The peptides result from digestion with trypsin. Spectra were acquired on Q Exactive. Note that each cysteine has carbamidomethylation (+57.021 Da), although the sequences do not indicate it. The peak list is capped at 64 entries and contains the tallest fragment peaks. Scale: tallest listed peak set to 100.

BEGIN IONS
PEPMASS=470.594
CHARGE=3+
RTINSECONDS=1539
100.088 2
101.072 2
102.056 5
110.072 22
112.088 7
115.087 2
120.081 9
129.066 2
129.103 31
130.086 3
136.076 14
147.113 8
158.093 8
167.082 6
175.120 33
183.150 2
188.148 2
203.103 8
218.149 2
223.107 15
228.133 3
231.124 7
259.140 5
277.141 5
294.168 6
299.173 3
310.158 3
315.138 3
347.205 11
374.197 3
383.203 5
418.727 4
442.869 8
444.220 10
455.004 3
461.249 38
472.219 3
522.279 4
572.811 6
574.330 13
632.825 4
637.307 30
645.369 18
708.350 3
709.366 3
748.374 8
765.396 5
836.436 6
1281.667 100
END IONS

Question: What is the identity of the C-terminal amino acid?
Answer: R, that is, arginine.

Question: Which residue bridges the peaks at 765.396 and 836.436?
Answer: For a gap of 71.040, the match is alanine (A), with residue mass 71.037.

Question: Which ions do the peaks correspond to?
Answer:
| m/z | ion |
|---|---|
| 1281.667 | y11 |
| 461.249 | y4 |
| 175.120 | y1 |
| 110.072 | imm. H |
| 645.369 | y6 |
| 574.330 | y5 |
| 347.205 | y3 |
| 444.220 | y4-17 |
| 158.093 | y1-17 |
| 748.374 | b6-17 |
| 231.124 | y4^2 |
| 112.088 | imm. R-17 |
| 572.811 | y10^2 |
| 836.436 | b7 |
| 294.168 | int HR |
| 259.140 | y2-17 |
| 383.203 | b6^2 |
| 102.056 | imm. E |
| 765.396 | b6 |
| 522.279 | int HRVE |
| 632.825 | y11-17^2 |
| 418.727 | b7^2 |
| 374.197 | b6-18^2 |
| 228.133 | int LN |
| 299.173 | int ALN |

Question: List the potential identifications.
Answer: KHRVEDALNATR 99%

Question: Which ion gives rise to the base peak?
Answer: The peak at m/z 1281.667 is the ion y11, which here means the last 11 residues (HRVEDALNATR), charge 1+.